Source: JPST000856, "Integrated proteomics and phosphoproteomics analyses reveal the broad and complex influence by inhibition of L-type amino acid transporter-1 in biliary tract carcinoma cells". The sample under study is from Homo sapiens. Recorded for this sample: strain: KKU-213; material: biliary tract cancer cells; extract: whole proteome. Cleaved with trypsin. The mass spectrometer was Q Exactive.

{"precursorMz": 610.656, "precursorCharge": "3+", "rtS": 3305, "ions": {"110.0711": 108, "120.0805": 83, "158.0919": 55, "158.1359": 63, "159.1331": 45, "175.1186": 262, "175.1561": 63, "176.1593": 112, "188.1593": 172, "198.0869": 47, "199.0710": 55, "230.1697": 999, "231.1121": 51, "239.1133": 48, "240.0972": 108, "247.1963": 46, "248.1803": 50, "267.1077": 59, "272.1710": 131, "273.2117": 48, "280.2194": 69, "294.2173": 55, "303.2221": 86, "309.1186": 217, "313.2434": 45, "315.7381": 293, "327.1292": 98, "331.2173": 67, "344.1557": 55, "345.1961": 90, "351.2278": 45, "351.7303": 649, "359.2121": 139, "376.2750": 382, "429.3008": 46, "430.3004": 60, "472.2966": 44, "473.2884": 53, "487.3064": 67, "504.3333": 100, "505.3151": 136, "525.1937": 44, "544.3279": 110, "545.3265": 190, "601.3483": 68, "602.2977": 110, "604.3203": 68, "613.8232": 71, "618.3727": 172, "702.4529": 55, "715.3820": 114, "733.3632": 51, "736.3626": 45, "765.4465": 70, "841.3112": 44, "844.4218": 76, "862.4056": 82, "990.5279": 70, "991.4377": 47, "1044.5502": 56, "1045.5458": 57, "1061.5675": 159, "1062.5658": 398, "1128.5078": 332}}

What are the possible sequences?
[TMT6plex]-K[TMT6plex]N[Deamidated]HEEEMNALR
Match confidence: confident, 99%

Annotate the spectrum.
cleaved tag at 230.1697, b2++ at 351.7303, y9+ at 1128.5078, y1+ at 175.1186, imm H at 110.0711, y7+ at 862.4056, b6++ at 613.8232, y5+ at 604.3203, b2+ at 702.4529, b1++ at 294.2173, y1-NH3+ at 158.0919, y6+ at 733.3632, b8++ at 736.3626, internal HEEE at 525.1937

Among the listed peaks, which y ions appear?
y1, y5, y6, y7 and y9.